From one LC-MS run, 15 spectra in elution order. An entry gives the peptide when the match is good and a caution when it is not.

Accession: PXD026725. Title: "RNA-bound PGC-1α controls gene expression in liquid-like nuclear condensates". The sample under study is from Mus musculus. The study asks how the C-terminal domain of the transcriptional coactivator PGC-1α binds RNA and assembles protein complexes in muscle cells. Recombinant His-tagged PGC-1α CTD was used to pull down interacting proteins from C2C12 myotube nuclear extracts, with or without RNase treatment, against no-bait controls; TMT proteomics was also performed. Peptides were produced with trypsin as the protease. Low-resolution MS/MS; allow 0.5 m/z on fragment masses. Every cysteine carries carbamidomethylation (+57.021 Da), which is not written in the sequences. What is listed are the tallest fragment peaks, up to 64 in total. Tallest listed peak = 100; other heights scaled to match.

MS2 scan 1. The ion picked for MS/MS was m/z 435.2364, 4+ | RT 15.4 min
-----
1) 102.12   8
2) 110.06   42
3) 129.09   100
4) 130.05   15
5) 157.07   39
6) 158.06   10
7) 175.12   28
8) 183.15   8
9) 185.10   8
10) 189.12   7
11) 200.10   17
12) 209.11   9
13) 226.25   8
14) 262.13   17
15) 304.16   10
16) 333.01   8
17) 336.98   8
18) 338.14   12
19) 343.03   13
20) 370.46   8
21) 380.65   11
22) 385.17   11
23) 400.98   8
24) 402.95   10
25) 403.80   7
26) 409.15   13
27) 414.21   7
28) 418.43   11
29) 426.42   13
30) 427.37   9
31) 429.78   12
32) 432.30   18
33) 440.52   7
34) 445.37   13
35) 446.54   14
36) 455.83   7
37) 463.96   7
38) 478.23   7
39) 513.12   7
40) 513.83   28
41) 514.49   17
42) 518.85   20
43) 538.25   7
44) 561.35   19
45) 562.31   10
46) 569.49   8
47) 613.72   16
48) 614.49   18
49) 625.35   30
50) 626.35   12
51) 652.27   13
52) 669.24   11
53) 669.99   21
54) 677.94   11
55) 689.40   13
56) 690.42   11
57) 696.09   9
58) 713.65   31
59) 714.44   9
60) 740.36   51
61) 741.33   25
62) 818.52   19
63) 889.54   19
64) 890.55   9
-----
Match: RVQLGSVEKSGSTFSR
Conf.: 55%
Alternatives: GELSGLLHQLQEKER selected as M+1 (5%)
Observed mass: 1736.916 Da
Peaks accounted for (best match): 129.09 is a1, 740.36 is b7, 157.07 is y1-18, 175.12 is y1, 741.33 is y7, 262.13 is y2, 409.15 is y3, 426.42 is b8-18(2+) or y8-18(2+), 677.94 is y13(2+)

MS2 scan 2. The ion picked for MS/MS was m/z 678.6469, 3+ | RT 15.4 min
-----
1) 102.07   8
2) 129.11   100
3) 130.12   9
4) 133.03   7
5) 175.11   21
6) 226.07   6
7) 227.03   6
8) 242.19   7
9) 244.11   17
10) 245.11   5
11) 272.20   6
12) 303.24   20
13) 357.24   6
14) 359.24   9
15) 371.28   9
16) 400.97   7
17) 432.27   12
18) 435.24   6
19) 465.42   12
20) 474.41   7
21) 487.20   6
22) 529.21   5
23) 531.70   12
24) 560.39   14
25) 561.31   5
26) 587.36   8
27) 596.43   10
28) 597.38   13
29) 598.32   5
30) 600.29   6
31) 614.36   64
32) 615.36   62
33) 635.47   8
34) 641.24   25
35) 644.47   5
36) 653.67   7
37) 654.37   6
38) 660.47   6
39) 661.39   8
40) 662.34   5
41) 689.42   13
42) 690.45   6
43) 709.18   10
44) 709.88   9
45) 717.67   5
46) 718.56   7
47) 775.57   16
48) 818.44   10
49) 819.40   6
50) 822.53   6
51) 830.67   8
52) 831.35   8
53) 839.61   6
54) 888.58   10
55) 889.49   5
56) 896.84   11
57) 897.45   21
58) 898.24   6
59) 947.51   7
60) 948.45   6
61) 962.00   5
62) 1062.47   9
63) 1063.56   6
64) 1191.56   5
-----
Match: unidentified
Observed mass: 2032.919 Da

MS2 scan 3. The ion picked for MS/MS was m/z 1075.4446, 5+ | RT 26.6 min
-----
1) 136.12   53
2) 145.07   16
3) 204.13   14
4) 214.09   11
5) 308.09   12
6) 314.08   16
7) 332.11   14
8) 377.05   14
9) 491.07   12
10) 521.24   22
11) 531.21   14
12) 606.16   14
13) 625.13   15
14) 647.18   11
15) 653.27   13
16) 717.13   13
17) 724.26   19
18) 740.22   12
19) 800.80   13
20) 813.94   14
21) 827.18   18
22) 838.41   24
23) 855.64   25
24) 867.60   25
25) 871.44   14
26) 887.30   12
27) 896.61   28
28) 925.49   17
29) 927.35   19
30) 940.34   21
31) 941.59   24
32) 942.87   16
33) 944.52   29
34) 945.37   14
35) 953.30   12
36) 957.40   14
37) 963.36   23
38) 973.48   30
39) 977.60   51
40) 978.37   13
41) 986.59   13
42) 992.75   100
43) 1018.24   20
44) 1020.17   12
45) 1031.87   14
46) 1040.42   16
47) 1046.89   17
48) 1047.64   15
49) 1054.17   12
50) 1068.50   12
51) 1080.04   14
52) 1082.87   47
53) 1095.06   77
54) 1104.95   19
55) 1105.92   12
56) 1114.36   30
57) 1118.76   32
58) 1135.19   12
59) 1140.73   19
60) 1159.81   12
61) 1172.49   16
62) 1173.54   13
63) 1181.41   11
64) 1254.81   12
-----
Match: unidentified
Observed mass: 5372.187 Da

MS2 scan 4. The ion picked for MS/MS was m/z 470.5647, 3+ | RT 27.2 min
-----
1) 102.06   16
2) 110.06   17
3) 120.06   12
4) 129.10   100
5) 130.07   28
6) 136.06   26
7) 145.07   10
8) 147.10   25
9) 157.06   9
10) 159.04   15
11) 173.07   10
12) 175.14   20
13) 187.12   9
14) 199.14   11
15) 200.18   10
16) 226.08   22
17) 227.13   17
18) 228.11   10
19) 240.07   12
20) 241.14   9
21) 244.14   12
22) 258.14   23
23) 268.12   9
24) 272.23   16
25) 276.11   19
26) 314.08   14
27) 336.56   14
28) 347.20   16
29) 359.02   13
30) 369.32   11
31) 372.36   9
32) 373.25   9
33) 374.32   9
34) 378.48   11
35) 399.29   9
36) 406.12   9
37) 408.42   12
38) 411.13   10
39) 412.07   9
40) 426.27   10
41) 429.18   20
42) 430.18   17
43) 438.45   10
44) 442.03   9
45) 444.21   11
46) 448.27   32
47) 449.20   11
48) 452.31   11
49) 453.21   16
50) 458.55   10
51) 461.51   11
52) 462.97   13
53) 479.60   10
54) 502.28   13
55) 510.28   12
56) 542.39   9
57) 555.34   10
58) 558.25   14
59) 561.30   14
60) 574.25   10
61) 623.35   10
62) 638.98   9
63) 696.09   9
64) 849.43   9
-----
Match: unknown
Observed mass: 1408.672 Da

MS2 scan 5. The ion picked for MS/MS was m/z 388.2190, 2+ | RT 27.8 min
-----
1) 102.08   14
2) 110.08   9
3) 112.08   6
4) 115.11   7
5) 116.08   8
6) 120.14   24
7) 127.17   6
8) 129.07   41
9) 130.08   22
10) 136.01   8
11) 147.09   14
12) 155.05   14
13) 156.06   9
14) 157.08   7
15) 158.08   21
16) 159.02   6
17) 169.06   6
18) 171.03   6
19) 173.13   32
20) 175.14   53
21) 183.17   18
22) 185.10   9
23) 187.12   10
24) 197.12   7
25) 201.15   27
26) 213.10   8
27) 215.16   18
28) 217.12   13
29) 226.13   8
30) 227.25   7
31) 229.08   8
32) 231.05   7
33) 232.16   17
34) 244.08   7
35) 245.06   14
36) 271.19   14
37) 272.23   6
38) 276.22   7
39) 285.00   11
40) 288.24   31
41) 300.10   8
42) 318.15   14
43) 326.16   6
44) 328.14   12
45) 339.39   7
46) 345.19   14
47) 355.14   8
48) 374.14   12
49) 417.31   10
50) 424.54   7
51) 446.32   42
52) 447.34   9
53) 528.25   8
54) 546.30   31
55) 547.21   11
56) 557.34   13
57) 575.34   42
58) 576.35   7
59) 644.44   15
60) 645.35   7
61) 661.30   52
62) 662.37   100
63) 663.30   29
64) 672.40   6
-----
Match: LSETLGR
Conf.: 98%
Formula: C32H58N10O12
Theoretical neutral mass: 774.4236 Da
Source protein: LIM and senescent cell antigen-like-containing domain protein 1 (Lims1, Q99JW4)
Observed mass: 774.423 Da
Peaks accounted for: 662.37 is y6, 175.14 is y1, 446.32 is y4, 575.34 is y5, 173.13 is a2, 288.24 is y5(2+), 663.30 is y6 iso1, 201.15 is b2, 158.08 is y1-17, 215.16 is y2-17, 183.17 is b2-18, 232.16 is y2, 345.19 is y3, 557.34 is y5-18, 447.34 is y4 iso1, 576.35 is y5 iso1

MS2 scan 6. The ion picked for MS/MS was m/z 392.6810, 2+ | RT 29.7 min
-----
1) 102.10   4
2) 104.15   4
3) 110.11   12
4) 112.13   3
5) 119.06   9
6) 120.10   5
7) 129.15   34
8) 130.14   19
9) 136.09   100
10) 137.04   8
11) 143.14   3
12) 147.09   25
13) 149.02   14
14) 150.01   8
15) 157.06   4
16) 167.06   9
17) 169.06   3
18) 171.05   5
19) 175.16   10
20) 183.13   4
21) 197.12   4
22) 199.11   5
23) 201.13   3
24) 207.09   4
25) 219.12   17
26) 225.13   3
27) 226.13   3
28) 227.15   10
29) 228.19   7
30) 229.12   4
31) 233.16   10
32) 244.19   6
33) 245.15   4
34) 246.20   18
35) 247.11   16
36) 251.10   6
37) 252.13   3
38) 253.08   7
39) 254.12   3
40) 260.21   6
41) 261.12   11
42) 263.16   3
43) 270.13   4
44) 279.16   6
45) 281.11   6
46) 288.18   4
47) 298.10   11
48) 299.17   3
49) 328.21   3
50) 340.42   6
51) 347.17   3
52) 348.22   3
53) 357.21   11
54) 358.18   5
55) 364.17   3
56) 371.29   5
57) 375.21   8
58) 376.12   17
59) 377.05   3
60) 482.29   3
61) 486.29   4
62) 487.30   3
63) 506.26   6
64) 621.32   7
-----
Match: no reliable match
Observed mass: 783.347 Da

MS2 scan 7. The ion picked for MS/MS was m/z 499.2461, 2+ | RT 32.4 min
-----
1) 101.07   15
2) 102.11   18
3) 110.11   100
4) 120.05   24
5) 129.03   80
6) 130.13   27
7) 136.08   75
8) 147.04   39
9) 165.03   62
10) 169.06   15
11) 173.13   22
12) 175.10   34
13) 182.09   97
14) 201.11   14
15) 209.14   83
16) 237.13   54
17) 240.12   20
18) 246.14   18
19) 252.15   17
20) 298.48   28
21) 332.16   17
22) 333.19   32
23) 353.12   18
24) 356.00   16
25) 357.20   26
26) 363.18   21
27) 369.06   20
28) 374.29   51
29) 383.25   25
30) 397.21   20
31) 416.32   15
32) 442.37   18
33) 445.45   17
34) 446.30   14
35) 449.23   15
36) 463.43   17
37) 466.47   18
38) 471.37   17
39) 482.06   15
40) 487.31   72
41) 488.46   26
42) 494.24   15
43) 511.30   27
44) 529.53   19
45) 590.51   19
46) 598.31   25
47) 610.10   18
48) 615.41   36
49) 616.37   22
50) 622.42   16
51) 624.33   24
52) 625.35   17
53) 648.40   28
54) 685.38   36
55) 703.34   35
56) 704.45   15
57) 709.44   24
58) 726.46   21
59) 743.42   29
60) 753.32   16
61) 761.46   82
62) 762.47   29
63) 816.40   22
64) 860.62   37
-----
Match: no reliable match
Observed mass: 996.478 Da

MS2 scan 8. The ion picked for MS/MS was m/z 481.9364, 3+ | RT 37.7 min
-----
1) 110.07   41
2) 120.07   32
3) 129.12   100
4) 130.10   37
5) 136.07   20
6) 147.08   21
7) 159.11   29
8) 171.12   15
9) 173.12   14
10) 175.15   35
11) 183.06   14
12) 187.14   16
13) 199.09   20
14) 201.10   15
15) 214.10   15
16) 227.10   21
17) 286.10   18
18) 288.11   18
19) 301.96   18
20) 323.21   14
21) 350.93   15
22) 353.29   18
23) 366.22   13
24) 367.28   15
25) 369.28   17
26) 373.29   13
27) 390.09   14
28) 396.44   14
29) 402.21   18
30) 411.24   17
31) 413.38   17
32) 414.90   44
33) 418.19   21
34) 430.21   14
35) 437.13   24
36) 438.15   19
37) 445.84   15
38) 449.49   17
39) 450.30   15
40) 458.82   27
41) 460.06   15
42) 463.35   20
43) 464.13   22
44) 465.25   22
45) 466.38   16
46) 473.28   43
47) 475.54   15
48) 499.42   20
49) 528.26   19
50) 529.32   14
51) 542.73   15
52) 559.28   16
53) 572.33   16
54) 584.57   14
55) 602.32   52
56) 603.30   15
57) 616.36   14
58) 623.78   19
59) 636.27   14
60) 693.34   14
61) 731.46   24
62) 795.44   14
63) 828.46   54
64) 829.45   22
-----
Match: KTVTWPEEGKLR
Conf.: 95%
Formula: C65H106N18O19
Theoretical neutral mass: 1442.7882 Da
Source protein: Serine/threonine-protein phosphatase 1 regulatory subunit 10 (Ppp1r10, Q80W00)
Observed mass: 1442.787 Da
Peaks accounted for: 828.46 is y7, 602.32 is y5, 414.90 is y7(2+), 473.28 is y4, 175.15 is y1, 159.11 is imm(W), 731.46 is y6, 829.45 is y7 iso1, 288.11 is y2, 603.30 is y5 iso1, 430.21 is b4, 616.36 is b5, 366.22 is y6(2+)

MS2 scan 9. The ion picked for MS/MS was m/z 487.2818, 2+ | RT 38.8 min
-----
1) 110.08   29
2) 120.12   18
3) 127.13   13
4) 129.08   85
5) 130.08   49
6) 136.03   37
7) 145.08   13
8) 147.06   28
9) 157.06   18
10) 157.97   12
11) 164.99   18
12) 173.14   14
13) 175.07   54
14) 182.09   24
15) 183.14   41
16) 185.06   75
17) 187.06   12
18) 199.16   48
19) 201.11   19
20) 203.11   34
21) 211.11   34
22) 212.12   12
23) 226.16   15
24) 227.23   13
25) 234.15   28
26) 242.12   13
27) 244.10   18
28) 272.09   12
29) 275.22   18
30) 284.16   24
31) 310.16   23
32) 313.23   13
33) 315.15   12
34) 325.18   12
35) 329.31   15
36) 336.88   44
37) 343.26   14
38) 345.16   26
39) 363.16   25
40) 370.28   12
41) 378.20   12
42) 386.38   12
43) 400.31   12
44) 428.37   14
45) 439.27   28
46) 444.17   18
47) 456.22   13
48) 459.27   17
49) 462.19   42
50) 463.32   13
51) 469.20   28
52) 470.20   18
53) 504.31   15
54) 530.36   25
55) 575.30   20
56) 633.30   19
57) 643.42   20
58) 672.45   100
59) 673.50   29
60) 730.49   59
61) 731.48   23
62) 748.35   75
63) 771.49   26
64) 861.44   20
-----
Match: TTVPIVESK
Conf.: 99%
Formula: C43H76N10O15
Theoretical neutral mass: 972.5492 Da
Source protein: THO complex subunit 2 (Thoc2, B1AZI6)
Observed mass: 972.549 Da
Peaks accounted for: 672.45 is y6, 129.08 is y1-18, 185.06 is b2-18, 175.07 is a2, 336.88 is y6(2+), 462.19 is y4, 203.11 is b2, 673.50 is y6 iso1, 234.15 is y2, 147.06 is y1, 345.16 is y3-18, 771.49 is y7, 363.16 is y3, 284.16 is b3-18, 575.30 is y5, 463.32 is y4 iso1, 386.38 is y7(2+)

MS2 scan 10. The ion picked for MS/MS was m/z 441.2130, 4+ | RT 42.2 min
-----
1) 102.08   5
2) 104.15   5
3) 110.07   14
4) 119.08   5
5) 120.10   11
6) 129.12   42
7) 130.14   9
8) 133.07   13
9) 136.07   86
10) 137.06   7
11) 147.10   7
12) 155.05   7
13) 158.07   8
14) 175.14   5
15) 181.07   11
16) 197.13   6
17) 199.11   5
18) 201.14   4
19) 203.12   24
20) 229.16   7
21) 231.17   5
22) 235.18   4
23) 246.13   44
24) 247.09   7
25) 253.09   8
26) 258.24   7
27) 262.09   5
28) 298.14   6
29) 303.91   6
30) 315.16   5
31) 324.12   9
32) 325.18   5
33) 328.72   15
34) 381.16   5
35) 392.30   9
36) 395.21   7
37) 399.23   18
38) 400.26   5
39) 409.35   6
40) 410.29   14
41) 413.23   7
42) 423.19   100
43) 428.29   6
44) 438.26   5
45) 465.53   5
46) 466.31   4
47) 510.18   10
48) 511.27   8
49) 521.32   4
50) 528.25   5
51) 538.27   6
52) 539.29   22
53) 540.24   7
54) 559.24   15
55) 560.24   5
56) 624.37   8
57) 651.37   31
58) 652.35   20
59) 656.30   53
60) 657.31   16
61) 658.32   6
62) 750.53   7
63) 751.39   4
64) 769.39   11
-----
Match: ELKGELYCLPCHDK
Conf.: 99%
Formula: C76H120N20O24S2
Theoretical neutral mass: 1760.8226 Da
Observed mass: 1760.823 Da
Peaks accounted for: 136.07 is imm(Y), 656.30 is y5, 129.12 is y1-18, 399.23 is y3, 657.31 is y5 iso1, 559.24 is y4, 328.72 is y5(2+), 410.29 is b4-18, 110.07 is imm(H), 769.39 is y6, 147.10 is y1, 428.29 is b4, 102.08 is a1, 381.16 is y3-18, 262.09 is y2, 560.24 is y4 iso1, 400.26 is y3 iso1

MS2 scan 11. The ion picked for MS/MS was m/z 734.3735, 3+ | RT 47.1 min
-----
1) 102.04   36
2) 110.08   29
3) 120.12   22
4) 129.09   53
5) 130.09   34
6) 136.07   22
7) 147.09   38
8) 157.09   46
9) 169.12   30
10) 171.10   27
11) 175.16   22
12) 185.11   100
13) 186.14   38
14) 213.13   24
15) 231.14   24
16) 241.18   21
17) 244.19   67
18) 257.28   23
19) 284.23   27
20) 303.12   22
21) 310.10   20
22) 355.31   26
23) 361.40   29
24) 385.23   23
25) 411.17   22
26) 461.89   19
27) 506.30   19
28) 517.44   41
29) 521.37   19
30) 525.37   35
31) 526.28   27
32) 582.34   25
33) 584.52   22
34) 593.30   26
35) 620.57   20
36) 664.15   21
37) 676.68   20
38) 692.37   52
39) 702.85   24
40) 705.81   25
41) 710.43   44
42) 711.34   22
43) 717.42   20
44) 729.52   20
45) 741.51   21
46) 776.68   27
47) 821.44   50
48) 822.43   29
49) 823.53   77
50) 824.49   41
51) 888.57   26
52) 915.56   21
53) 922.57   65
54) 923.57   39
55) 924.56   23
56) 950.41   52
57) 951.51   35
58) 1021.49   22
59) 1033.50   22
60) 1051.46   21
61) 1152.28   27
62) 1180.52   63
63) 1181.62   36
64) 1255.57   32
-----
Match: unknown
Observed mass: 2200.099 Da

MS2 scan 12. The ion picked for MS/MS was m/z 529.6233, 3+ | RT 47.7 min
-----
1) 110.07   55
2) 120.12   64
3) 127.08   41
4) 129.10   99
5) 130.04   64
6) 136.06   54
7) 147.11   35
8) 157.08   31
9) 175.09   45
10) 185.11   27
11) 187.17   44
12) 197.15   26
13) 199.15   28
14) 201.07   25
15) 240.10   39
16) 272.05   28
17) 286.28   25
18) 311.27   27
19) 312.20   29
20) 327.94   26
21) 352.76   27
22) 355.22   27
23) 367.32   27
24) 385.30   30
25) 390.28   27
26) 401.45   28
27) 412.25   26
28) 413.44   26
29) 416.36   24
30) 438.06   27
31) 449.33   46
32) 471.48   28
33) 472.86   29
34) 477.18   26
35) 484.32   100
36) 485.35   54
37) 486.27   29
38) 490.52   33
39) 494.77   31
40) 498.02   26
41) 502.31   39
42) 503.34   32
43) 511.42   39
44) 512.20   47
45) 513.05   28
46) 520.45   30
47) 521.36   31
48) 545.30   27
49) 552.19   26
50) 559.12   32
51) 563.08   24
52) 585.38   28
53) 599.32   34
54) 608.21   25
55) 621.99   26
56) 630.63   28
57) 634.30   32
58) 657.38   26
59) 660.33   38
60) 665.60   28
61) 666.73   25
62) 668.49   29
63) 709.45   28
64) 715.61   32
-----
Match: no peptide assigned
Observed mass: 1585.848 Da

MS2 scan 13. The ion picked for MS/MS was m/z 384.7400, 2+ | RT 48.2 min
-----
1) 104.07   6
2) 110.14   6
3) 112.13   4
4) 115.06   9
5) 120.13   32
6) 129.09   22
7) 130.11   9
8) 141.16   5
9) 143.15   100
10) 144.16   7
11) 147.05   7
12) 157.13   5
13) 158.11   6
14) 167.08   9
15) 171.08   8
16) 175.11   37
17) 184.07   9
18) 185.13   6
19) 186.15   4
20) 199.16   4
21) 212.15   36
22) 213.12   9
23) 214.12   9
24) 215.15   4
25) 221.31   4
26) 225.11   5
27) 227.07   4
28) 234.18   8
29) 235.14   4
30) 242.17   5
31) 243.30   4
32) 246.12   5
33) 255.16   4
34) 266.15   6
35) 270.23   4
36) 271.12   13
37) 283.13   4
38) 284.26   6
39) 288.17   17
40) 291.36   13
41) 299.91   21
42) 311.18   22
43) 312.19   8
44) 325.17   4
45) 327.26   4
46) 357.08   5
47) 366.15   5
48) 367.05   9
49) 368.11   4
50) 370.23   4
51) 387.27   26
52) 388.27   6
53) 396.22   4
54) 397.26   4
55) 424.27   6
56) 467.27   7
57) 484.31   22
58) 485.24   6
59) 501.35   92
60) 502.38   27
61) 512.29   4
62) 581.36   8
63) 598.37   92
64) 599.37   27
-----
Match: GIPNVLR
Conf.: 85%
Formula: C34H61N11O9
Theoretical neutral mass: 767.4654 Da
Source protein: Cytochrome b-c1 complex subunit 8 (Uqcrq, Q9CQ69)
Observed mass: 767.465 Da
Peaks accounted for: 143.15 is a2, 501.35 is y4, 598.37 is y5, 175.11 is y1, 502.38 is y4 iso1, 599.37 is y5 iso1, 387.27 is y3, 484.31 is y4-17, 299.91 is y5(2+), 288.17 is y2, 271.12 is y2-17, 581.36 is y5-17, 171.08 is b2, 158.11 is y1-17, 388.27 is y3 iso1, 485.24 is y4-17 iso1, 157.13 is y1-18, 270.23 is y2-18, 370.23 is y3-17

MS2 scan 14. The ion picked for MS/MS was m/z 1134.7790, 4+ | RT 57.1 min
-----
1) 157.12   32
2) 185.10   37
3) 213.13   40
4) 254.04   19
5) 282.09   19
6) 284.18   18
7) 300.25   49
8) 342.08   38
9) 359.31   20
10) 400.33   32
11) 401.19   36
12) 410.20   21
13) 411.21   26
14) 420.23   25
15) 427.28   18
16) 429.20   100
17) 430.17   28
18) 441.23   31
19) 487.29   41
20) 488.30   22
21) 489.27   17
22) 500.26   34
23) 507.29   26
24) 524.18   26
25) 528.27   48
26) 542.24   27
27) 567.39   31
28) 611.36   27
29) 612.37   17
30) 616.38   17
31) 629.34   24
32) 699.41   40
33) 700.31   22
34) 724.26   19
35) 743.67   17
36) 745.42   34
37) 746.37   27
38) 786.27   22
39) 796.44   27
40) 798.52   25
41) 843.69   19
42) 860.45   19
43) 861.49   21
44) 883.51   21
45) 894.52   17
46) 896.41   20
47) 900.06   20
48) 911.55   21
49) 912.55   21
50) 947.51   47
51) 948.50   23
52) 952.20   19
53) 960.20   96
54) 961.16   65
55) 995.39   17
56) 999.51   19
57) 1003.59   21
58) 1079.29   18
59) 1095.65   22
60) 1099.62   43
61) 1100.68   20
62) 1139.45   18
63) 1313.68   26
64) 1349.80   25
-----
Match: no confident match
Observed mass: 4535.087 Da

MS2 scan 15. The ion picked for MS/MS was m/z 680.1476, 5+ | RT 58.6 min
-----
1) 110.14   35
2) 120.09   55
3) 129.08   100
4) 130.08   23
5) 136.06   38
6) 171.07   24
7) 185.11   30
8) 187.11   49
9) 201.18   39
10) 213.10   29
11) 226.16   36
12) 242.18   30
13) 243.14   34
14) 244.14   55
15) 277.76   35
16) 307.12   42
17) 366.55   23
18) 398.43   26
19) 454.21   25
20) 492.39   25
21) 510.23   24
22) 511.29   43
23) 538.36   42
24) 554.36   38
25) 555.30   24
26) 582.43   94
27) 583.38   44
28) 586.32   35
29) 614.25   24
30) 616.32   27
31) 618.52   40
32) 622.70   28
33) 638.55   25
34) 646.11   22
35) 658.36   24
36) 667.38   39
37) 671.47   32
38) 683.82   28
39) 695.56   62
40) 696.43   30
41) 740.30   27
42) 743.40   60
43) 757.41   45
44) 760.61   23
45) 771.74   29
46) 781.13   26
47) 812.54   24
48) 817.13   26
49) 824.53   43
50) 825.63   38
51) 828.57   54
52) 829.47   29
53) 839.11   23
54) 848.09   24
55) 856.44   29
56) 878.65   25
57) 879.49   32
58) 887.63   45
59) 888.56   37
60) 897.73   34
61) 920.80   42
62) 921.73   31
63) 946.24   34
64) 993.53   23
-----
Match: [Acetyl]-MNQSM[Oxidation]VRTM[Oxidation]EPWVQLKQAGLEPSGLGPLPK
Conf.: 25%
Alternatives: [Acetyl]-M[Oxidation]NQSM[Oxidation]VRTMEPWVQLKQAGLEPSGLGPLPK (15%); [Acetyl]-M[Oxidation]NQSMVRTM[Oxidation]EPWVQLKQAGLEPSGLGPLPK (10%)
Observed mass: 3395.702 Da
Peaks accounted for (best match): 129.08 is y1-18, 244.14 is y2, 511.29 is y5, 618.52 is y13(2+), 226.16 is y2-18, 454.21 is y4